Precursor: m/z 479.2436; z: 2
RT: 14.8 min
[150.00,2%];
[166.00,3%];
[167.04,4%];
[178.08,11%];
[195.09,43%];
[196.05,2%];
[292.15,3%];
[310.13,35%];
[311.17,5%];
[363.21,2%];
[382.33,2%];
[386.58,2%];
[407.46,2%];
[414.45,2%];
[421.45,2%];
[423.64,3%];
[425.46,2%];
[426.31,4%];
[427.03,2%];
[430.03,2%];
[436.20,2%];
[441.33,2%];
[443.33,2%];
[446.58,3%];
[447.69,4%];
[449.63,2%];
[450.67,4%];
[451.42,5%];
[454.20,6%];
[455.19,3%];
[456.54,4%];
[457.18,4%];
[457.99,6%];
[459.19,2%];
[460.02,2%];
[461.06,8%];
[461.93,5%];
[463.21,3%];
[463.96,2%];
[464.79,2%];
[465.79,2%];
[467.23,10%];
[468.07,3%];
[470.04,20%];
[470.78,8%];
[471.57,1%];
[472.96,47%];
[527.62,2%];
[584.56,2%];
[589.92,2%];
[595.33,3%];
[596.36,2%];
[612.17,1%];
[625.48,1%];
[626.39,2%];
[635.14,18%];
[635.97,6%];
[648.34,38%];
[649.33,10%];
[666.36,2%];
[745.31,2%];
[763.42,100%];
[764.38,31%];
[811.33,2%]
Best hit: GHPAGIDYK - 99%
Elemental formula: C43H64N12O13
Calculated monoisotopic mass: 956.4716 Da
Precursor mass error: +1.1 ppm
Observed mass: 956.473 Da
Specificity: one end was not made by the enzyme
Explained peaks: {"310.13": "y2", "595.33": "y5", "666.36": "y6", "763.42": "y7", "195.09": "b2", "363.21": "b4", "648.34": "b7", "745.31": "y7-H2O", "178.08": "b2-NH3", "167.04": "a2", "470.04": "precursor-H2O²⁺", "649.33": "b7 13C", "764.38": "y7 13C"}

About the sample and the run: Experimental condition: run type: standard; material: synthetic tryptic peptide pool. Fragment spectra were generated by CID and measured on Orbitrap Fusion ETD. Fragments were measured at unit resolution, so match them within 0.5 m/z. No biological sample was used; the peptides were synthesised.